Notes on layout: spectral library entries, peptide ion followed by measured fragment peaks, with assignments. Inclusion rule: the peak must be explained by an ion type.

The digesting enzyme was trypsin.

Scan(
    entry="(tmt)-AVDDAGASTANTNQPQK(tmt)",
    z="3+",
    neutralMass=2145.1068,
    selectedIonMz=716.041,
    ions=[(198.086, 9, "int NT-H2O"), (216.096, 14, "int NT"), (230.168, 17, "intact tag"), (376.276, 10, "y1"), (504.329, 14, "y2"), (515.297, 8, "b3"), (601.382, 100, "y3"), (630.330, 29, "b4"), (694.867, 8, "y11 2+"), (701.360, 13, "b5"), (712.415, 20, "y4-NH3"), (729.440, 20, "y4"), (730.388, 9, "a6"), (758.387, 53, "b6"), (829.418, 25, "b7"), (843.480, 8, "y5"), (916.463, 15, "b8"), (1017.506, 8, "b9"), (1041.550, 8, "y7-NH3"), (1088.547, 8, "b10")]
)
Match confidence: 99%